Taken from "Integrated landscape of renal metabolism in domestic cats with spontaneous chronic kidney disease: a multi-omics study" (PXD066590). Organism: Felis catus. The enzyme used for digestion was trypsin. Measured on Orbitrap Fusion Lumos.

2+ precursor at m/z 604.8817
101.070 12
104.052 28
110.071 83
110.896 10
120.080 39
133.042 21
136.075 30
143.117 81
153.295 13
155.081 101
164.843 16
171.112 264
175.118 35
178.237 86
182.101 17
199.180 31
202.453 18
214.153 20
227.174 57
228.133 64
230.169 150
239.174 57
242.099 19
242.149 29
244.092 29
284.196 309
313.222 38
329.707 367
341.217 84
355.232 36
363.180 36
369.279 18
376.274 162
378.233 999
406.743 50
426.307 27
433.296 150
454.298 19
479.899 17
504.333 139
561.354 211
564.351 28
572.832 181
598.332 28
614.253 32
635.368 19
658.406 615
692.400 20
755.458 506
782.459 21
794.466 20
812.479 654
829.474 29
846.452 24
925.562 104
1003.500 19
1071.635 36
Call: AVLLGPPGAGK[TMT6plex]
Confidence in the match: 99%
Mods: a TMT 6/10/11-plex tag on K11; Precursor error: -0.2 ppm; Bonds covered: 9 of 10; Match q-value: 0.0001; Taxon: Felis catus
Labelled peaks: a2 143.12, internal GP 155.08, b2 171.11, internal LL-CO 199.18, internal LL 227.17, cleaved tag 230.17, b3 284.20, y5^2 329.71, y1 376.27, y6^2 378.23, y7^2 406.74, a5 426.31, y2 433.30, b5 454.30, y3 504.33, y4 561.35, y5 658.41, y6 755.46, y7 812.48, y8 925.56